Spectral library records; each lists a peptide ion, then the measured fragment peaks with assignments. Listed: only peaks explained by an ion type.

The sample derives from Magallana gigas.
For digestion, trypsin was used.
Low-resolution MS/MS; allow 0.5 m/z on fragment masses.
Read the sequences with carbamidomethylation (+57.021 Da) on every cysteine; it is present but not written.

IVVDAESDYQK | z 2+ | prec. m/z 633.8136
185.22 86 a2
213.16 193 b2
312.32 63 b3
399.31 56 a4
427.34 69 b4
438.28 63 y3
498.32 109 b5
527.89 418 y9²⁺
553.26 87 y4
609.40 60 b6-H2O
625.15 366 precursor-H2O²⁺
640.33 85 y5
769.33 280 y6
770.40 99 y6 M+1
829.43 72 b8
840.32 277 y7
841.46 84 y7 M+1
955.43 438 y8
956.41 167 y8 M+1
992.40 44 b9
1054.48 999 y9
1055.45 436 y9 M+1
1120.55 83 b10
1121.49 68 b10 M+1
Assignment confidence: very strong, 99%